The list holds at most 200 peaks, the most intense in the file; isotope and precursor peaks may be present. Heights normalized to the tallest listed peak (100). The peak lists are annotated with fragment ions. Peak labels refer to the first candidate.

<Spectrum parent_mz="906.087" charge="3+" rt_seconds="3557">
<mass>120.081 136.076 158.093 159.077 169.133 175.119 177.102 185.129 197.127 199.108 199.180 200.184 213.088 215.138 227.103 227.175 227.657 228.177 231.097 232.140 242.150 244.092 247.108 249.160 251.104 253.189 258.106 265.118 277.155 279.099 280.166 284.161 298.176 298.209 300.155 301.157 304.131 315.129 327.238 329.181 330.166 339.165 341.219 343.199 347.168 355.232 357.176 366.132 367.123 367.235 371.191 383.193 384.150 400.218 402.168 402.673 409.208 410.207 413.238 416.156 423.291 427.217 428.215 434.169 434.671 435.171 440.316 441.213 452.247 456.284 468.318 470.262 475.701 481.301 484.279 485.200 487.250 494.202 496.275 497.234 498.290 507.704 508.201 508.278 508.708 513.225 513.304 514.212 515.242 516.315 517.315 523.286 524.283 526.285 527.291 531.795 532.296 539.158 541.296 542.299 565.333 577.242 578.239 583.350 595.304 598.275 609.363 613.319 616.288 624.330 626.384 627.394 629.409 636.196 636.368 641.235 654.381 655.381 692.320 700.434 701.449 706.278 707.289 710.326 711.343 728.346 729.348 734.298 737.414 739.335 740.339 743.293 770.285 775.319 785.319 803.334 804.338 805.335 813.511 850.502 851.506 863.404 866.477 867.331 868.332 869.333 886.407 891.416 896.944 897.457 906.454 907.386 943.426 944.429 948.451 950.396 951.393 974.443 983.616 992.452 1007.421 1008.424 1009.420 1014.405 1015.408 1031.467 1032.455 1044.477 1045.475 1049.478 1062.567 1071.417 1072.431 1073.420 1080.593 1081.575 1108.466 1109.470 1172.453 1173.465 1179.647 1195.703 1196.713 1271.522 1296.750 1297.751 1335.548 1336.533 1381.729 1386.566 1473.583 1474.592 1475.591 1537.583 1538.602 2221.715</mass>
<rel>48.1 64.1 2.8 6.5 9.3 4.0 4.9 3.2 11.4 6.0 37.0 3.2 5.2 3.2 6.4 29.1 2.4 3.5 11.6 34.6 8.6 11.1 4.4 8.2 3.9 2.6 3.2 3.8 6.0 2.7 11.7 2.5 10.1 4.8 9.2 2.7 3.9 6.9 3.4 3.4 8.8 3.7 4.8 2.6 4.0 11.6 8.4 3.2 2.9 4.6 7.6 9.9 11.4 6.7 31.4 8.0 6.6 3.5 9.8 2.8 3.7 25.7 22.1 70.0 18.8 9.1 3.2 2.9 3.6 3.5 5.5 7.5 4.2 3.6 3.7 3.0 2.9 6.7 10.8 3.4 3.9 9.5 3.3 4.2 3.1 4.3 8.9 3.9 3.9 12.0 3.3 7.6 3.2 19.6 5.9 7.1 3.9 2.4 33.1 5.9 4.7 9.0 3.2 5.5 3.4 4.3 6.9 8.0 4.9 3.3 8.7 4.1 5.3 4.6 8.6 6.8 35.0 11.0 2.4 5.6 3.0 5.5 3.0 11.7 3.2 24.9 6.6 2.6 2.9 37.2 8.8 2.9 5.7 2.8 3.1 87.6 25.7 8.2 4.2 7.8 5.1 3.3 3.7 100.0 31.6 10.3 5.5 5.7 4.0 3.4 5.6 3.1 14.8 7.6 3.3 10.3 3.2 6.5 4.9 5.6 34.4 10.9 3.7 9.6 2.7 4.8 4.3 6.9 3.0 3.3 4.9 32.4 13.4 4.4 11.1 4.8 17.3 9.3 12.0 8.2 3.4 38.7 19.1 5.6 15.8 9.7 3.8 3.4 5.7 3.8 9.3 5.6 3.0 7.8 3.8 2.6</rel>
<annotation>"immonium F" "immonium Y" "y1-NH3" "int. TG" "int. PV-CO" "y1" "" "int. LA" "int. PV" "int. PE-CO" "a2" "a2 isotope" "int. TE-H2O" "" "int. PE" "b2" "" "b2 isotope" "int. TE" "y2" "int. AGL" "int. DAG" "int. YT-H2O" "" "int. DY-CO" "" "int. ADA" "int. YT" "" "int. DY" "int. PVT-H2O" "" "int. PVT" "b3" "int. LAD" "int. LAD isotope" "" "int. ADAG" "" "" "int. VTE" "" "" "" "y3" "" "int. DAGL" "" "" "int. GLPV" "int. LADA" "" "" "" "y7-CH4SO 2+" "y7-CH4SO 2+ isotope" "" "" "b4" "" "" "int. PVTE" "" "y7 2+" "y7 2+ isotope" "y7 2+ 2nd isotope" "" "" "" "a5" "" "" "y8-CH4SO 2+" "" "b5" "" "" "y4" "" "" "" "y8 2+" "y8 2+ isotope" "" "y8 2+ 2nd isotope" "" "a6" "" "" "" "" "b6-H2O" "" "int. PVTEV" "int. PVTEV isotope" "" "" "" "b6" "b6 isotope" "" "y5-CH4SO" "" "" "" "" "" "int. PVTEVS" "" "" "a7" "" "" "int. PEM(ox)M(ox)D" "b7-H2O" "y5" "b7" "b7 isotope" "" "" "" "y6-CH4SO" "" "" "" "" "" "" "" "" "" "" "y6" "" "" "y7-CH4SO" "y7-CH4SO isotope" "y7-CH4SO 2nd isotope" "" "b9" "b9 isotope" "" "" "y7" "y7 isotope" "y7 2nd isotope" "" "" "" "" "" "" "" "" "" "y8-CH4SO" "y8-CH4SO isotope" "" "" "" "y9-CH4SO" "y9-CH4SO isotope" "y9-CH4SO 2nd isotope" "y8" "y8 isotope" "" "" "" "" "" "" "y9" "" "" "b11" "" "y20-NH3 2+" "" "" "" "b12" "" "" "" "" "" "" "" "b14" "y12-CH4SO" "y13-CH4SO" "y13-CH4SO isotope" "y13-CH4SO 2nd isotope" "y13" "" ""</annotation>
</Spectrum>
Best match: LLADAGLPVTEVSDYTGFPEM(ox)M(ox)DGR 99%
Modifications: oxidation on M21 and oxidation on M22
Bond coverage: 19 of 24
Residues the ladder does not order: P8-V9, T10-E11, S13-D14, Y15-T16

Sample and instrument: The sample was digested using trypsin. Instrument used: Q Exactive. Fragmentation used: HCD.